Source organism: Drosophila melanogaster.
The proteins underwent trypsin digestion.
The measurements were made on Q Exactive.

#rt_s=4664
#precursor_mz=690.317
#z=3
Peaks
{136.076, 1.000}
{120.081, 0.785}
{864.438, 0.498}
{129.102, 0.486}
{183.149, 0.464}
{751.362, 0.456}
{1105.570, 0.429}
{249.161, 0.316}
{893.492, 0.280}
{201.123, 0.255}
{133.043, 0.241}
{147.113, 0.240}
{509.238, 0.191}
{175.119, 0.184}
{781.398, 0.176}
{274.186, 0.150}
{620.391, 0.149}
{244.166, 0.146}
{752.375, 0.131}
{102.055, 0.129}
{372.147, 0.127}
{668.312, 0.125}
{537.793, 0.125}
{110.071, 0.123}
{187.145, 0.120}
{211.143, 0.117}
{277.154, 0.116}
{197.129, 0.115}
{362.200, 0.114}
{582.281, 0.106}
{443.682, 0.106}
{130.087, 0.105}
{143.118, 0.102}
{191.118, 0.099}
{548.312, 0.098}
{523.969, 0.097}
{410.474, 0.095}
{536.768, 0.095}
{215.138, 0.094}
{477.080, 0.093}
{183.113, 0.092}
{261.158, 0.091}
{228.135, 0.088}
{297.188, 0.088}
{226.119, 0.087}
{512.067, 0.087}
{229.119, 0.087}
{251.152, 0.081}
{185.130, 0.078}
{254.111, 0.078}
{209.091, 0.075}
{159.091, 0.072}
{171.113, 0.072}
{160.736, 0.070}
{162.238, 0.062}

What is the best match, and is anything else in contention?
1) IDDFNETC(+57.02)PLLELM(+15.99)TNK | probable, 90%

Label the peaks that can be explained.
immonium E 102.055
immonium F 120.081
y1-H2O 129.102
y1-NH3 130.087
immonium C(cam) 133.043
y1 147.113
a2 201.123
b2 229.119
y2 261.158
y3 362.200
y4 509.238
y9++ 537.793
y6 751.362
y7 864.438

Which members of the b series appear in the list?
b2.

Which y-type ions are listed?
y1, y2, y3, y4, y6, y7 and y9.